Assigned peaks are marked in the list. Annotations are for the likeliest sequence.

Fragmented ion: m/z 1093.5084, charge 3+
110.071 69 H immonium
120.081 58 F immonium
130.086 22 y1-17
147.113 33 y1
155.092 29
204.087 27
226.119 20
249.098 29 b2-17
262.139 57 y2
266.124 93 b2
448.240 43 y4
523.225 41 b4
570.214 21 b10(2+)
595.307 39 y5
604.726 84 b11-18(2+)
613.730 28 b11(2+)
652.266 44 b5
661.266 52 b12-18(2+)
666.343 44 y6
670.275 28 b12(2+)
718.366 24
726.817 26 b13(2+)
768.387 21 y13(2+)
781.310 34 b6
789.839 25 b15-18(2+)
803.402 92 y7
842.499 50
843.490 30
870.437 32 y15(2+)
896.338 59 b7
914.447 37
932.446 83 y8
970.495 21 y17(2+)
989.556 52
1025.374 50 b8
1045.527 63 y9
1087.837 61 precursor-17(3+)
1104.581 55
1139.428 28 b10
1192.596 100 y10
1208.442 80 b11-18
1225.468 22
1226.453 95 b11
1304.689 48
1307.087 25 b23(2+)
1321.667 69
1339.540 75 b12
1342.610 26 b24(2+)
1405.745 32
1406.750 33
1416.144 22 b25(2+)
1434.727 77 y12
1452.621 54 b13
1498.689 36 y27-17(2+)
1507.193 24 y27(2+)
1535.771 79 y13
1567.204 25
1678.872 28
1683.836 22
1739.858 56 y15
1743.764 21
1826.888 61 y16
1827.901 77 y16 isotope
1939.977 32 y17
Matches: {"HQQEEEN[Deamidated]EGGSILSGFTLEFLEHAFSVDK": "99%"}
Precursor error: -0.5 ppm | Matched intensity: 79% | Cleavages seen: 22 of 28 | Organism: Glycine max | Neutral mass: 3277.503 Da

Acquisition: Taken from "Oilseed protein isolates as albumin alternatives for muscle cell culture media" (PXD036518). Alkaline extraction (pH 12.5), acid precipitation (pH 4.5), resolubilization at pH 7.2, 3 kDa ultrafiltration; DTT/IAA, S-trap trypsin digestion; nanoLC C18 100-min gradient, Orbitrap Exploris 480 DDA. Conditions of this sample: organism: Glycine max; material: soybean protein isolate; extract: alkaline extraction, acid precipitation, soluble at pH 7.2, ultrafiltration 3 kDa. Protease for the digest: trypsin. Instrument: Orbitrap Exploris 480, HCD.